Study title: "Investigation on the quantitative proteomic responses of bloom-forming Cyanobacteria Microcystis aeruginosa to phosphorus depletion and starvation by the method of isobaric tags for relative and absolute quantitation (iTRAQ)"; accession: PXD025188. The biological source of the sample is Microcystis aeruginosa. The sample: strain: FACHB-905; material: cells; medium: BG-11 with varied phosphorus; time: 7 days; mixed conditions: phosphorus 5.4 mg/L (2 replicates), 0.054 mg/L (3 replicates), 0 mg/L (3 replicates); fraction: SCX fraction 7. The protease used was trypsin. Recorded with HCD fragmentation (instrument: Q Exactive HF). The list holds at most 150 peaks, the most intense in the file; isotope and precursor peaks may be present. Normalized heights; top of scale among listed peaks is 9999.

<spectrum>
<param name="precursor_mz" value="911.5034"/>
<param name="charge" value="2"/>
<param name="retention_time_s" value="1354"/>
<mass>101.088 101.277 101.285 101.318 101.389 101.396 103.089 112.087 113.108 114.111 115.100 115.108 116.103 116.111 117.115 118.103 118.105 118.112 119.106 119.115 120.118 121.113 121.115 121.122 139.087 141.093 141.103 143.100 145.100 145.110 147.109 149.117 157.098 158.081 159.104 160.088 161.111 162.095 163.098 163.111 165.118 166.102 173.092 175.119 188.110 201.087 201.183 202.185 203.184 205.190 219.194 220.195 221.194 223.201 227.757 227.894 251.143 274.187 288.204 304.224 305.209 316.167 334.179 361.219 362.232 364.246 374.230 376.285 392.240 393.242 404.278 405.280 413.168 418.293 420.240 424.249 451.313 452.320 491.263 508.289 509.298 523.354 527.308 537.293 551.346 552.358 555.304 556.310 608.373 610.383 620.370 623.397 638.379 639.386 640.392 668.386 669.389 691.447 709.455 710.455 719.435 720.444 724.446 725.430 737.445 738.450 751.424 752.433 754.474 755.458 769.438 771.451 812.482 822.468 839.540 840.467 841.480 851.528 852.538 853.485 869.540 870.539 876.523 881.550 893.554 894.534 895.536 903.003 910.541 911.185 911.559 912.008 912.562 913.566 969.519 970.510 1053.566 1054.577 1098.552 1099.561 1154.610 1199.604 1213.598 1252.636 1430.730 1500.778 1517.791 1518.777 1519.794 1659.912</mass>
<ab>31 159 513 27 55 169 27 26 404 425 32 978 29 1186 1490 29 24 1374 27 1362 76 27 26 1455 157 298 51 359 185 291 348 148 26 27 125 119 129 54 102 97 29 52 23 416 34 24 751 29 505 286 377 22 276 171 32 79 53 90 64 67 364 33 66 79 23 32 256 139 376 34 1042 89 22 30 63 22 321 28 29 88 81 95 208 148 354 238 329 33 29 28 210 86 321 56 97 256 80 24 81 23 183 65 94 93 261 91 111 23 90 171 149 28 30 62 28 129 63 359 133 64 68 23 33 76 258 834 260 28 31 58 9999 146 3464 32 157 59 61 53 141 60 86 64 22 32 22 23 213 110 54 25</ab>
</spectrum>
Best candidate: [+304.2054]-SYLTAQ[+0.9840]ETATK[+304.2054] - 0.99
Mods: an iTRAQ 8-plex tag on the N-terminus, deamidation on Q6 and an iTRAQ 8-plex tag on K11
Theoretical neutral mass: 1820.9981 Da
Precursor error: -3.2 ppm
Explained intensity: 32%
Cleavages seen: 10 of 10
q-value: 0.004
Protein match: Thylakoid-associated protein (MAE_21600, B0JFX7)
Position in protein: 54-64
Precursor neutral mass: 1820.992 Da
Annotation:
tag reporter: 117.115
tag reporter: 121.122
tag reporter: 118.112
tag reporter: 119.115
tag reporter: 116.111
tag reporter: 115.108
tag reporter: 114.111
tag reporter: 113.108
b1: 392.240
tag ion: 305.209
b2: 555.304
y1: 451.313
b3: 668.386
y2: 552.358
a2: 527.308
b6: 969.519
b4: 769.438
b2-H2O: 537.293
b7: 1098.552
b5: 840.467
b4-H2O: 751.424
a3: 640.392
y4: 724.446
y8: 1154.610
y3: 623.397
b3 M+1: 669.389
tag reporter: 120.118
y5: 853.485
b8: 1199.604
b5-H2O: 822.468
y7: 1053.566
b7 M+1: 1099.561
y7 M+1: 1054.577
b1 M+1: 393.242
b2 M+1: 556.310
a1: 364.246
b9-H2O: 1252.636
tag reporter: 118.103
tag reporter: 116.103
y1 M+1: 452.320
tag reporter: 121.113
tag reporter: 119.106
tag reporter: 121.115
tag reporter: 118.105
b4-H2O M+1: 752.433